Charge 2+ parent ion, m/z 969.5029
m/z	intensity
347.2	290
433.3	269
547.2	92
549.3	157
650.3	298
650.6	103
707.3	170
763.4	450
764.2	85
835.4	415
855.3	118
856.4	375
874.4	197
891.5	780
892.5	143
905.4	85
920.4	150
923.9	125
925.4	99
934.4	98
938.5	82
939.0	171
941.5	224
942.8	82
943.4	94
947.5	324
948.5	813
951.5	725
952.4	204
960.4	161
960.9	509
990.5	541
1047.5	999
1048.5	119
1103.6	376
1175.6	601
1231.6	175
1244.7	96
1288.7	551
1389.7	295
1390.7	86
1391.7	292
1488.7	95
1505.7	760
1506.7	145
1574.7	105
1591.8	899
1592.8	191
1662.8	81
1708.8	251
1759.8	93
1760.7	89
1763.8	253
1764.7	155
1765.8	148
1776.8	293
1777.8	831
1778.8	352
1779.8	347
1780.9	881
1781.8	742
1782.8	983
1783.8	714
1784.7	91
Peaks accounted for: y3 +ATR = 347.2, y5 +SD = 549.3, y6 +T = 650.3, y7 +L = 763.4, y8 +Q = 891.5, y9 +V = 990.5, y10 +L = 1103.6, y11 +Q = 1231.6, y12 +C(cam) = 1391.7, y13 +N = 1505.7, b1 +(tmtpro)-Q = 433.3, b2 +N = 547.2, b3 +C(cam) = 707.3, b4 +Q = 835.4, b5 +L = 948.5, b6 +V = 1047.5, b7 +Q = 1175.6, b8 +L = 1288.7, b9 +T = 1389.7, b11 +SD = 1591.8, b12 +A = 1662.8, b13 +T = 1763.8, y8-NH3 = 874.4, y13-NH3 = 1488.7, b11-NH3 = 1574.7, a5 = 920.4, precursor-H2O^2 = 960.9, y7 isotope = 764.2, y8 isotope = 892.5, b6 isotope = 1048.5, b9 isotope = 1390.7, y13 isotope = 1506.7, b11 isotope = 1592.8, b13 isotope = 1764.7
Likeliest peptide: (tmtpro)-QNC(cam)QLVQLTSDATR
Certainty: 0.99
Theoretical neutral mass: 1936.9961 Da
Precursor mass error: -2.5 ppm
Backbone bonds with an ion: 12 of 13
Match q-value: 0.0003
Residues whose order the peaks leave open: S10-D11

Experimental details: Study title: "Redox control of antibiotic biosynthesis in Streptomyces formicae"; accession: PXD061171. Species: Streptomyces formicae. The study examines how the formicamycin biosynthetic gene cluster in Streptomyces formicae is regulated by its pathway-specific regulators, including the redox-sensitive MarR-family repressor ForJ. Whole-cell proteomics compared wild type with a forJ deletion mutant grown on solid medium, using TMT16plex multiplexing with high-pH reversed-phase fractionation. Sample details: material: whole-cell biomass; medium: SFM agar; time: 5 days growth. The protease here was trypsin. The measurements used Orbitrap Eclipse as the mass spectrometer and CID for fragmentation. Low-resolution MS/MS; allow 0.5 m/z on fragment masses.